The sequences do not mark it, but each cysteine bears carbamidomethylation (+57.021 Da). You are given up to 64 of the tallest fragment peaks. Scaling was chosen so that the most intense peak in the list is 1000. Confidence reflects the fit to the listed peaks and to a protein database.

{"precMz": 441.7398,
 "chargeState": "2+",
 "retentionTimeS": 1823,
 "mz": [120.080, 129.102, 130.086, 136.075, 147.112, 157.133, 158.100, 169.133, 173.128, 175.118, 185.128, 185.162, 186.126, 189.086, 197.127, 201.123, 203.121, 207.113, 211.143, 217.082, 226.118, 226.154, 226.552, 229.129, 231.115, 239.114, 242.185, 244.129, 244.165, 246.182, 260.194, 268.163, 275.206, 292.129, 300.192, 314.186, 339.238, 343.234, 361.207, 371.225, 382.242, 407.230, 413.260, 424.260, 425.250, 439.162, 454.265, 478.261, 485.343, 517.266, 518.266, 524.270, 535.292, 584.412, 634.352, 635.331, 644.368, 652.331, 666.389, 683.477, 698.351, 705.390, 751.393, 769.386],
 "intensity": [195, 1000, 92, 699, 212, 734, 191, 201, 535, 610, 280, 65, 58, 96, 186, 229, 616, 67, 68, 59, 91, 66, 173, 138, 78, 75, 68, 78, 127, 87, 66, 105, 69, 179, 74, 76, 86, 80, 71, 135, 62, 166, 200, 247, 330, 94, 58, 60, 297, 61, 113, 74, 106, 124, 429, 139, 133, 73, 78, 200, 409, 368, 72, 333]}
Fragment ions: 147.112: y1 +K, 260.194: y2 +L, 407.230: y3 +M[+15.9949], 535.292: y4 +Q, 698.351: y5 +Y, 769.386: y6 +A, 185.128: b2 +LA, 129.102: y1-H2O, 130.086: y1-NH3, 242.185: y2-H2O, 343.234: y3-CH4SO, 518.266: y4-NH3, 634.352: y5-CH4SO, 705.390: y6-CH4SO, 157.133: a2, 439.162: int. YQM[+15.9949], 136.075: Y immonium
What it could be:
- LAYQM[+15.9949]LK	firm, 99%
Modified residues: oxidation on M5
Elemental formula: C40H67N9O11S
Monoisotopic mass: 881.4681 Da
Intensity explained: 43%
Backbone bonds with an ion: 6 of 6
From protein: Phosphate acyltransferase (plsX, H9UCB5)
Species: Fervidobacterium pennivorans
Precursor neutral mass: 881.465 Da

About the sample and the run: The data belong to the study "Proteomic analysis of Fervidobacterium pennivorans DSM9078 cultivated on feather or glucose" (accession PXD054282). organism=Fervidobacterium pennivorans DSM 9078. The digest was prepared with trypsin. MS instrument: Orbitrap Exploris 480.